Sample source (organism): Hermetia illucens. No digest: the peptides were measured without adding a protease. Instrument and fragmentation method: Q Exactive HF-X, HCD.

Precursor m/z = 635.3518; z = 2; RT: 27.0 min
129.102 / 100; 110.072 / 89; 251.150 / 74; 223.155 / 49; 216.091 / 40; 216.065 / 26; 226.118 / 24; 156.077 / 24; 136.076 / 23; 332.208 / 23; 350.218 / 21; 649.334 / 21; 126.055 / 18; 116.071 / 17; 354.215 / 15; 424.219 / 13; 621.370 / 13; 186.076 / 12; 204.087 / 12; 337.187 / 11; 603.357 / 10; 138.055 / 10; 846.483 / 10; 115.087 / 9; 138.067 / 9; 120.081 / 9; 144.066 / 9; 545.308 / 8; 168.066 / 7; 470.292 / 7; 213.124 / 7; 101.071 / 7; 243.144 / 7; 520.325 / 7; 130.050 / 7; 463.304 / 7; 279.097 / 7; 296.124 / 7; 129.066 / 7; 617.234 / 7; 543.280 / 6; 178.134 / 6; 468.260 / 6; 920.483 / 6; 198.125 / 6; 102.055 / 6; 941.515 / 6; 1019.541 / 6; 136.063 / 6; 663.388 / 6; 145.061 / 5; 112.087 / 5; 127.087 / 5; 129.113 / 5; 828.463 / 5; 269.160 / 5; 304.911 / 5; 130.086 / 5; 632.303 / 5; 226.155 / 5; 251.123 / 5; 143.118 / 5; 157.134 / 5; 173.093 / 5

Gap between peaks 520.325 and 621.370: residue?
The separation is 101.045, consistent with threonine (T) at residue mass 101.048.

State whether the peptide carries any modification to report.
The answer is no.

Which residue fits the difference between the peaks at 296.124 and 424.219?
The observed gap, 128.095, agrees with the residue mass of lysine (K), 128.095.

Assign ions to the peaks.
296.124 is y2; 424.219 is y3; 649.334 is y5; 920.483 is y8; 251.150 is b2; 350.218 is b3; 463.304 is b4; 520.325 is b5; 621.370 is b6; 846.483 is b8; 279.097 is y2-NH3; 632.303 is y5-NH3; 332.208 is b3-H2O; 603.357 is b6-H2O; 223.155 is a2; 198.125 is int(PQ-CO); 226.118 is int(PQ); 243.144 is int(KN); 354.215 is int(PQK); 468.260 is int(PQKN); 101.071 is imm. Q; 110.072 is imm. H; 136.076 is imm. Y

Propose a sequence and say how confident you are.
HLVLGTPQKNY
Estimated confidence: 0.99
Could also be: none in contention

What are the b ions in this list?
b2, b3, b4, b5, b6 and b8.

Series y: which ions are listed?
y2, y3, y5 and y8.

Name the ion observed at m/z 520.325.
The m/z 520.325 peak is b5, meaning the first 5 residues (HLVLG), charge 1+.